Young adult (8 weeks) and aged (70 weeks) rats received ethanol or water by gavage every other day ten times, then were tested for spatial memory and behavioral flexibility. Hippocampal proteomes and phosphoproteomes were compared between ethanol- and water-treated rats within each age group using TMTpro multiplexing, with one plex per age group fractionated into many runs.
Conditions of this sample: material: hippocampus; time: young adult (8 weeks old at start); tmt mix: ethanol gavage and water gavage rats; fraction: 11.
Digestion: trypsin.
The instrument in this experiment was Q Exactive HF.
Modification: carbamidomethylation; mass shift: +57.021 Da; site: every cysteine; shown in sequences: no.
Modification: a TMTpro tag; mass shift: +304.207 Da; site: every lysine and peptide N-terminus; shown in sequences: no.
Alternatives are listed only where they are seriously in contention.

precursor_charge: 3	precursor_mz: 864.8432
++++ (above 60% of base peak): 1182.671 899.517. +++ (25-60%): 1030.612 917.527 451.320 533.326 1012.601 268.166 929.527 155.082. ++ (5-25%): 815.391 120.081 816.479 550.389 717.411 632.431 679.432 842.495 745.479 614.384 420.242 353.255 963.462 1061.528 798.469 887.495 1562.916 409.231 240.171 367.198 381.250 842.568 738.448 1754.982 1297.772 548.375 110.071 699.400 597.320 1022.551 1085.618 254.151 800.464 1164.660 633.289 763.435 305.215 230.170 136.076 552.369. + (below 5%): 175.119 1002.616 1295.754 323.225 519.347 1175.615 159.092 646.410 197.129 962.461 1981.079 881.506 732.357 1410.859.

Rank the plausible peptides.
DIPSVTIPGLIPGVSYEVK
Confidence: secure

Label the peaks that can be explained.
451.320 is y1 +K, 550.389 is y2 +V, 679.432 is y3 +E, 842.495 is y4 +Y, 929.527 is y5 +S, 1085.618 is y7 +GV, 1182.671 is y8 +P, 1295.754 is y9 +I, 1562.916 is y12 +PGL, 420.242 is b1 +D, 533.326 is b2 +I, 717.411 is b4 +PS, 816.479 is b5 +V, 917.527 is b6 +T, 1030.612 is b7 +I, 1297.772 is b10 +PGL, 1410.859 is b11 +I, 1164.660 is y8-H2O, 699.400 is b4-H2O, 798.469 is b5-H2O, 899.517 is b6-H2O, 1012.601 is b7-H2O, 1002.616 is a7, 155.082 is int(PG), 254.151 is int(PGV), 268.166 is int(IPG), 381.250 is int(IPGL), 633.289 is int(PGVSYE), 136.076 is immonium Y, 305.215 is cleaved tag

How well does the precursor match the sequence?
Expected m/z 864.8430; deviation +0.2 ppm.

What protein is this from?
protein-tyrosine-phosphatase (Ptprj, A0A0G2JXZ9), residues 693 to 711 (shared; other genes: 1).

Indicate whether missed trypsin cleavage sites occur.
Missed sites: 0.

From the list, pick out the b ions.
b1, b2, b4, b5, b6, b7, b10 and b11.